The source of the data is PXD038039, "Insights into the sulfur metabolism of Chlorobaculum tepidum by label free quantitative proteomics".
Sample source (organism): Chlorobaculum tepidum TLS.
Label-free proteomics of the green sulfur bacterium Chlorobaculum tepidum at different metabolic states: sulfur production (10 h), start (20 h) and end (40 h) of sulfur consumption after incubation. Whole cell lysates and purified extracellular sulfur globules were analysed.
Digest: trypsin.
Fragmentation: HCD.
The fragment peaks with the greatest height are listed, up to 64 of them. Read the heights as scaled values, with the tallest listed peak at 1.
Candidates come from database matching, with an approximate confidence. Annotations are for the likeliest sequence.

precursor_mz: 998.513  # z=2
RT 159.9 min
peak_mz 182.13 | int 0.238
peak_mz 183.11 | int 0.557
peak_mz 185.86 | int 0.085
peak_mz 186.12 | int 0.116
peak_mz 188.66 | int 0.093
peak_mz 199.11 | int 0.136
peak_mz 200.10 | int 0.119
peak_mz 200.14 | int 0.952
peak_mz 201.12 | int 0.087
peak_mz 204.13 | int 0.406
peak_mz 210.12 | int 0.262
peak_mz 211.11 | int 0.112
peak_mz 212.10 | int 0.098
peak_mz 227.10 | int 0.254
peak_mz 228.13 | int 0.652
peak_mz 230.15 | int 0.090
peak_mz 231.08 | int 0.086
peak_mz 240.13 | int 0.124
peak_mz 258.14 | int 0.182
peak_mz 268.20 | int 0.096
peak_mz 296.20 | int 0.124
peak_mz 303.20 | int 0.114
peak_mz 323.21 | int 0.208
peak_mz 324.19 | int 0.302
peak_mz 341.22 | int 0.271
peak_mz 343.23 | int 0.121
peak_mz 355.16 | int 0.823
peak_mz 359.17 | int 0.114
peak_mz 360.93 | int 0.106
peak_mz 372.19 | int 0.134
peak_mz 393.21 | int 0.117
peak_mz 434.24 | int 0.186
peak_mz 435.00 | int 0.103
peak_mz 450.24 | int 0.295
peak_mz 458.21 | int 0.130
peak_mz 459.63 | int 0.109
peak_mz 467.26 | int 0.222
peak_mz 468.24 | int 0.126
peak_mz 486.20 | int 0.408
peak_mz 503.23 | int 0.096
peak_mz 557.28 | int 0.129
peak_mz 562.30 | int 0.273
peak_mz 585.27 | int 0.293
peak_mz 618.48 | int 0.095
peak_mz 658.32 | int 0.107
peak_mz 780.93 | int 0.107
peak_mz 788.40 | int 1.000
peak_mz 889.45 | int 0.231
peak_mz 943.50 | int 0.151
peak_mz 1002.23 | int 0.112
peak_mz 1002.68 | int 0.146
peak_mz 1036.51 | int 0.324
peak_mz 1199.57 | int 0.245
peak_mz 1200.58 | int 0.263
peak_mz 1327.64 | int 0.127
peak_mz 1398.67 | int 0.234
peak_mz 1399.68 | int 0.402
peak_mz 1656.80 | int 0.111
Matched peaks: 204.13 = y2+ | 303.20 = y3+ | 434.24 = y4+ | 562.30 = y5+ | 788.40 = y7+ | 889.45 = y8+ | 1036.51 = y9+ | 1199.57 = y10+ | 1327.64 = y11+ | 1398.67 = y12+ | 228.13 = b2+ | 341.22 = b3+ | 186.12 = y2-H2O+ | 210.12 = b2-H2O+ | 211.11 = b2-NH3+ | 323.21 = b3-H2O+ | 324.19 = b3-NH3+ | 467.26 = b5-H2O+ | 468.24 = b5-NH3+ | 200.14 = a2+ | 183.11 = internal-LS-H2O | 199.11 = internal-TP | 200.10 = internal-AQ | 201.12 = internal-LS | 227.10 = internal-PE | 240.13 = internal-LSG-H2O | 258.14 = internal-LSG | 355.16 = internal-PEQ | 359.17 = internal-QMV | 486.20 = internal-PEQM | 585.27 = internal-PEQMV | 1200.58 = y10+ isotope
Interpretation: QVLSGIAQYFTPEQMVGK [0.99]
PTMs: none
Chemical formula: C90H142N22O27S
Calculated mass: 1995.0135 Da
Explained intensity: 74%
Backbone bonds with an ion: 12 of 17
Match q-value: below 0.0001
Source protein: Methionine--tRNA ligase (metG, P59077)
Protein positions: 638-655
Taxon: Chlorobaculum tepidum
Precursor neutral mass: 1995.011 Da